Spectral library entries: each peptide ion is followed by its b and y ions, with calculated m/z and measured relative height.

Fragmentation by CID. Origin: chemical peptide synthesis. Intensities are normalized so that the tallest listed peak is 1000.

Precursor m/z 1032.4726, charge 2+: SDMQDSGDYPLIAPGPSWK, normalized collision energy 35
1. 333.192 | 4 "y2"
2. 334.107 | 7 "b3"
3. 420.224 | 2 "y3"
4. 462.165 | 15 "b4"
5. 517.277 | 36 "y4"
6. 533.308 | 1 "y10²⁺"
7. 574.298 | 44 "y5"
8. 577.192 | 29 "b5"
9. 664.224 | 15 "b6"
10. 671.351 | 1000 "y6"
11. 672.353 | 431 "y12²⁺"
12. 721.246 | 5 "b7"
13. 742.388 | 998 "y7"
14. 744.380 | 94 "y14²⁺"
15. 801.894 | 8 "y15²⁺"
16. 836.273 | 81 "b8"
17. 855.472 | 84 "y8"
18. 931.443 | 32 "y17²⁺"
19. 968.556 | 35 "y9"
20. 988.957 | 7 "y18²⁺"
21. 999.336 | 253 "b9"
22. 1065.609 | 373 "y10"
23. 1096.389 | 11 "b10"
24. 1209.473 | 50 "b11"
25. 1228.672 | 118 "y11"
26. 1322.557 | 501 "b12"
27. 1343.699 | 18 "y12"
28. 1393.594 | 488 "b13"
29. 1400.721 | 51 "y13"
30. 1487.753 | 44 "y14"
31. 1490.647 | 12 "b14"
32. 1547.668 | 10 "b15"
33. 1602.780 | 27 "y15"
34. 1644.721 | 1 "b16"
35. 1730.838 | 2 "y16"
36. 1731.753 | 5 "b17"
37. 1917.832 | 4 "b18"

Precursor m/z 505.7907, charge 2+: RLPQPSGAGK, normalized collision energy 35
1. 147.113 | 33 "y1"
2. 204.134 | 147 "y2"
3. 210.116 | 1 "y5²⁺"
4. 258.642 | 12 "y6²⁺"
5. 270.192 | 120 "b2"
6. 275.171 | 94 "y3"
7. 322.672 | 20 "y7²⁺"
8. 332.193 | 157 "y4"
9. 340.198 | 26 "b6²⁺"
10. 367.245 | 11 "b3"
11. 368.709 | 27 "b7²⁺"
12. 371.198 | 37 "y8²⁺"
13. 404.227 | 31 "b8²⁺"
14. 419.225 | 93 "y5"
15. 427.740 | 284 "y9²⁺"
16. 495.304 | 1000 "b4"
17. 516.278 | 470 "y6"
18. 592.357 | 48 "b5"
19. 679.389 | 145 "b6"
20. 736.410 | 203 "b7"
21. 741.389 | 148 "y8"
22. 807.447 | 430 "b8"
23. 854.473 | 54 "y9"
24. 864.469 | 314 "b9"

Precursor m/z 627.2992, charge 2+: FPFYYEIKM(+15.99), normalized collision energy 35
1. 245.128 | 173 "b2"
2. 268.641 | 1 "y4²⁺"
3. 294.148 | 162 "y2"
4. 350.173 | 4 "y5²⁺"
5. 392.197 | 115 "b3"
6. 407.232 | 279 "y3"
7. 431.704 | 5 "y6²⁺"
8. 505.239 | 113 "y7²⁺"
9. 536.275 | 124 "y4"
10. 544.776 | 41 "b8²⁺"
11. 553.765 | 1000 "y8²⁺"
12. 555.260 | 132 "b4"
13. 699.338 | 550 "y5"
14. 718.324 | 64 "b5"
15. 847.366 | 216 "b6"
16. 862.401 | 392 "y6"
17. 960.450 | 244 "b7"
18. 1009.470 | 406 "y7"
19. 1088.545 | 250 "b8"
20. 1106.523 | 51 "y8"

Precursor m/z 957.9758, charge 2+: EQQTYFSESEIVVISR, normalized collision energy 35
1. 375.235 | 224 "y3"
2. 386.167 | 14 "b3"
3. 474.303 | 363 "y4"
4. 487.215 | 20 "b4"
5. 516.290 | 7 "y9²⁺"
6. 559.806 | 1 "y10²⁺"
7. 573.372 | 244 "y5"
8. 633.340 | 32 "y11²⁺"
9. 650.278 | 73 "b5"
10. 686.456 | 112 "y6"
11. 714.872 | 17 "y12²⁺"
12. 765.396 | 13 "y13²⁺"
13. 797.346 | 119 "b6"
14. 815.499 | 84 "y7"
15. 829.425 | 95 "y14²⁺"
16. 884.378 | 74 "b7"
17. 893.455 | 105 "y15²⁺"
18. 902.531 | 300 "y8"
19. 1013.421 | 68 "b8"
20. 1031.573 | 150 "y9"
21. 1100.453 | 46 "b9"
22. 1118.605 | 627 "y10"
23. 1229.496 | 35 "b10"
24. 1265.674 | 1000 "y11"
25. 1342.580 | 99 "b11"
26. 1428.737 | 209 "y12"
27. 1441.648 | 147 "b12"
28. 1529.785 | 147 "y13"
29. 1540.717 | 152 "b13"
30. 1653.801 | 127 "b14"
31. 1657.843 | 42 "y14"
32. 1740.833 | 13 "b15"
33. 1785.902 | 2 "y15"

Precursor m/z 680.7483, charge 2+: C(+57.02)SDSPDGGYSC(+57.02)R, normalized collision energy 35
1. 248.070 | 82 "b2"
2. 335.150 | 41 "y2"
3. 350.148 | 2 "y6²⁺"
4. 363.097 | 106 "b3"
5. 422.182 | 232 "y3"
6. 450.129 | 270 "b4"
7. 456.187 | 135 "y8²⁺"
8. 499.703 | 31 "y9²⁺"
9. 547.182 | 15 "b5"
10. 557.217 | 29 "y10²⁺"
11. 585.245 | 99 "y4"
12. 642.266 | 75 "y5"
13. 699.288 | 215 "y6"
14. 719.230 | 18 "b7"
15. 776.252 | 100 "b8"
16. 814.315 | 68 "y7"
17. 911.368 | 1000 "y8"
18. 939.315 | 96 "b9"
19. 998.400 | 268 "y9"
20. 1026.347 | 36 "b10"
21. 1113.427 | 189 "y10"
22. 1186.378 | 55 "b11"
23. 1200.459 | 21 "y11"

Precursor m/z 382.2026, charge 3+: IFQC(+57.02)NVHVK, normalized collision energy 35
1. 147.113 | 39 "y1"
2. 192.124 | 3 "y3²⁺"
3. 241.658 | 3 "y4²⁺"
4. 246.181 | 30 "y2"
5. 261.160 | 169 "b2"
6. 389.218 | 6 "b3"
7. 442.724 | 515 "y7²⁺"
8. 450.213 | 19 "b7²⁺"
9. 482.309 | 17 "y4"
10. 499.747 | 31 "b8²⁺"
11. 516.258 | 1000 "y8²⁺"
12. 549.249 | 7 "b4"
13. 596.352 | 9 "y5"
14. 663.292 | 8 "b5"
15. 756.382 | 24 "y6"
16. 762.360 | 2 "b6"
17. 899.419 | 1 "b7"

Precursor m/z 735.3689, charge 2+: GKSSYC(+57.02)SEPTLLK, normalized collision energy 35
1. 260.197 | 123 "y2"
2. 273.156 | 76 "b3"
3. 342.145 | 16 "b6²⁺"
4. 360.188 | 65 "b4"
5. 373.281 | 94 "y3"
6. 394.232 | 23 "y7²⁺"
7. 450.182 | 16 "b8²⁺"
8. 474.247 | 47 "y8²⁺"
9. 474.329 | 47 "y4"
10. 523.251 | 213 "b5"
11. 555.779 | 51 "y9²⁺"
12. 571.381 | 951 "y5"
13. 599.295 | 84 "y10²⁺"
14. 605.774 | 77 "b11²⁺"
15. 642.811 | 93 "y11²⁺"
16. 662.316 | 175 "b12²⁺"
17. 683.282 | 492 "b6"
18. 700.424 | 246 "y6"
19. 706.858 | 414 "y12²⁺"
20. 770.314 | 96 "b7"
21. 787.456 | 518 "y7"
22. 899.356 | 551 "b8"
23. 947.487 | 1000 "y8"
24. 996.409 | 44 "b9"
25. 1097.457 | 135 "b10"
26. 1110.550 | 429 "y9"
27. 1197.582 | 479 "y10"
28. 1210.541 | 396 "b11"
29. 1284.614 | 982 "y11"
30. 1323.625 | 418 "b12"

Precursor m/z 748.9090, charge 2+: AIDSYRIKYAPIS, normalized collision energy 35
1. 219.134 | 5 "y2"
2. 300.155 | 38 "b3"
3. 316.187 | 111 "y3"
4. 387.187 | 49 "b4"
5. 387.224 | 49 "y4"
6. 396.237 | 9 "y7²⁺"
7. 410.222 | 6 "b7²⁺"
8. 474.269 | 48 "b8²⁺"
9. 474.287 | 48 "y8²⁺"
10. 550.251 | 45 "b5"
11. 550.287 | 45 "y5"
12. 591.319 | 29 "b10²⁺"
13. 599.335 | 149 "y10²⁺"
14. 656.848 | 53 "y11²⁺"
15. 678.382 | 92 "y6"
16. 696.388 | 1000 "b12²⁺"
17. 706.352 | 57 "b6"
18. 713.390 | 22 "y12²⁺"
19. 791.466 | 31 "y7"
20. 819.436 | 57 "b7"
21. 947.531 | 190 "b8"
22. 947.567 | 190 "y8"
23. 1110.594 | 126 "b9"
24. 1110.631 | 126 "y9"
25. 1181.631 | 376 "b10"
26. 1197.663 | 18 "y10"
27. 1278.684 | 18 "b11"
28. 1312.690 | 29 "y11"
29. 1391.768 | 5 "b12"

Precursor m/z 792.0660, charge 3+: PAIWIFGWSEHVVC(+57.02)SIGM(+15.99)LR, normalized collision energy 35
1. 246.634 | 6 "y4²⁺"
2. 282.181 | 98 "b3"
3. 288.203 | 40 "y2"
4. 303.176 | 3 "y5²⁺"
5. 426.707 | 47 "y7²⁺"
6. 435.238 | 30 "y3"
7. 468.261 | 139 "b4"
8. 476.241 | 16 "y8²⁺"
9. 492.260 | 156 "y4"
10. 581.345 | 183 "b5"
11. 594.305 | 84 "y10²⁺"
12. 605.344 | 37 "y5"
13. 658.826 | 26 "y11²⁺"
14. 662.827 | 111 "b11²⁺"
15. 692.376 | 109 "y6"
16. 702.342 | 195 "y12²⁺"
17. 712.362 | 226 "b12²⁺"
18. 728.413 | 196 "b6"
19. 761.896 | 137 "b13²⁺"
20. 785.434 | 27 "b7"
21. 823.893 | 368 "y14²⁺"
22. 841.911 | 56 "b14²⁺"
23. 852.407 | 215 "y7"
24. 885.427 | 65 "b15²⁺"
25. 897.427 | 986 "y15²⁺"
26. 941.969 | 20 "b16²⁺"
27. 951.475 | 219 "y8"
28. 953.969 | 235 "y16²⁺"
29. 970.480 | 32 "b17²⁺"
30. 971.514 | 61 "b8"
31. 1047.008 | 1000 "y17²⁺"
32. 1050.543 | 50 "y9"
33. 1058.546 | 75 "b9"
34. 1100.540 | 24 "b19²⁺"
35. 1103.550 | 505 "y18²⁺"
36. 1139.069 | 24 "y19²⁺"
37. 1187.588 | 32 "b10"
38. 1187.602 | 32 "y10"
39. 1316.645 | 4 "y11"
40. 1324.647 | 25 "b11"
41. 1403.677 | 8 "y12"
42. 1423.716 | 4 "b12"
43. 1522.784 | 13 "b13"
44. 1906.930 | 2 "y16"